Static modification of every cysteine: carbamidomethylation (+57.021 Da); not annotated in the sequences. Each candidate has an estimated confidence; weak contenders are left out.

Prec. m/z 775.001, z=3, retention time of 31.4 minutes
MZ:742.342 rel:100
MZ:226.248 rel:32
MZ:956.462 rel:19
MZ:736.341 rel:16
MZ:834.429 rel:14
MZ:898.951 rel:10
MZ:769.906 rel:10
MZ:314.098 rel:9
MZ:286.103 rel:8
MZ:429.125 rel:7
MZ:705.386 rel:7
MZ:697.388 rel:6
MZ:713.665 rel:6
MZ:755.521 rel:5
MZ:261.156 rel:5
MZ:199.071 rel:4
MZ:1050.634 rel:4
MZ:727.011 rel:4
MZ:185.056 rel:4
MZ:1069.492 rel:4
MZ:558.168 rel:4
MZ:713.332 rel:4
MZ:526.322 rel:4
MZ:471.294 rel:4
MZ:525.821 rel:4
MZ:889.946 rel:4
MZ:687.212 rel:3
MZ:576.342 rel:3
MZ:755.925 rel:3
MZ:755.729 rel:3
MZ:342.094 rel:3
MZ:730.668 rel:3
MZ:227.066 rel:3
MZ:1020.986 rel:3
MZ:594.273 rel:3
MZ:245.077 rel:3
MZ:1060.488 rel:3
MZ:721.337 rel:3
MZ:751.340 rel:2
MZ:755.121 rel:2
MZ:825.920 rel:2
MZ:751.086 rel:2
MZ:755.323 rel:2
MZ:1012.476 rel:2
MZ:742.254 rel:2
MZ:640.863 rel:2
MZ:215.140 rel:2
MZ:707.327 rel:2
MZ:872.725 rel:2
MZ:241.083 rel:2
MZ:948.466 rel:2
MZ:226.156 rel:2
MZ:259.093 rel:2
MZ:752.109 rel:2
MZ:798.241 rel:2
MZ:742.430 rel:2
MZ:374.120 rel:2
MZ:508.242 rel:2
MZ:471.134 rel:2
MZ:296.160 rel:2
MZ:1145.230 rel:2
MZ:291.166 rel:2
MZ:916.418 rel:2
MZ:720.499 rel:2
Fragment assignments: 261.156 y2 +NK, 471.294 y4 +PI, 697.388 y6 +PE, 1050.634 y9 +PKK, 525.821 y9 2+, 576.342 y10 2+ +T, 640.863 y11 2+ +E, 705.386 y12 2+ +E, 769.906 y13 2+ +E, 834.429 y14 2+ +E, 898.951 y15 2+ +E, 956.462 y16 2+ +D, 1020.986 y17 2+ +E, 825.920 y14-NH3 2+, 889.946 y15-H2O 2+, 1012.476 y17-NH3 2+, 185.056 b2-H3PO4, 314.098 b3-H3PO4, 429.125 b4-H3PO4, 558.168 b5-H3PO4, 687.212 b6-H3PO4, 742.342 parent-H3PO4 3+, 226.156 int(PK), 227.066 int(ED-H2O), 241.083 int(EE-H2O), 245.077 int(ED), 259.093 int(EE), 374.120 int(EDE), 526.322 y9 2+ M+1
Ranking:
* DS(ph)EDEEEEETPKKPEPINK, probability 0.99
Modified residues: phosphorylation on S2
Monoisotopic mass: 2321.9788 Da
Intensity explained: 64%
Bond coverage: 12 of 18
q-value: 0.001
Cleavage: one end was not made by the enzyme

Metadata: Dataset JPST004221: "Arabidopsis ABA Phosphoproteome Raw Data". The biological material was derived from Arabidopsis thaliana. Recorded for this sample: strain: Col-0; genotype: wild type; material: shoot; treatment: abscisic acid (ABA); dose: 50 µM; time: 90 min; extract: phosphopeptide enrichment (HAMMOC). Digested with trypsin. Tandem mass spectra were obtained on Q Exactive by means of HCD fragmentation.